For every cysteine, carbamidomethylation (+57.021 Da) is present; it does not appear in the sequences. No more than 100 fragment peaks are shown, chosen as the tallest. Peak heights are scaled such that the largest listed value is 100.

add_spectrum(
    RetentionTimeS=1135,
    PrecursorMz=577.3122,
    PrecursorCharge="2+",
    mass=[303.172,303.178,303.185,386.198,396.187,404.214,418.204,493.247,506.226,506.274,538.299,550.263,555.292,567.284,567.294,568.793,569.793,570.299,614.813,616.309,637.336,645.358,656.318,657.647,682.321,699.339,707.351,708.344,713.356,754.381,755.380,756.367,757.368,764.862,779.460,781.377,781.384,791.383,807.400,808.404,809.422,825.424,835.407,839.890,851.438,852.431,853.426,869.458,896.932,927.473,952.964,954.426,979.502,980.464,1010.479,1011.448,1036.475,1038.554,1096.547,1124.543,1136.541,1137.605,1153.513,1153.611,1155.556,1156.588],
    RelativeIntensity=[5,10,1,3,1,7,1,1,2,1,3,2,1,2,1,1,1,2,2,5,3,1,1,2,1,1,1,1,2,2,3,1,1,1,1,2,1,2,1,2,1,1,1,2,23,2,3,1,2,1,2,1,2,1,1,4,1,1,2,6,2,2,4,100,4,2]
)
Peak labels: 303.178 -> y(2)+ +QR, 418.204 -> y(3)+ +D, 616.309 -> y(5)+ +PT, 869.458 -> y(7)+ +PR, 851.438 -> b(8)+, 979.502 -> b(9)+ +Q, 755.380 -> y(6)-NH3+, 852.431 -> y(7)-NH3+, 568.793 -> precursor-NH3++, 1153.611 -> precursor+
Suggested sequence: GNIPRPTDQR
P(correct): 99%
Not ruled out: none in contention
Modified residues: none
Monoisotopic mass: 1152.6000 Da
Error: +8.6 ppm
Intensity explained: 57%
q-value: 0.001

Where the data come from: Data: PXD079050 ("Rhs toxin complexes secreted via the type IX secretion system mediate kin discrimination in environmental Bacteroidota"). The sample is from Chryseobacterium nematophagum. Experimental condition: material: culture supernatant (secreted proteins); time: overnight culture; extract: TCA precipitation. Protein digestion was performed with trypsin. The measurements were made on timsTOF HT.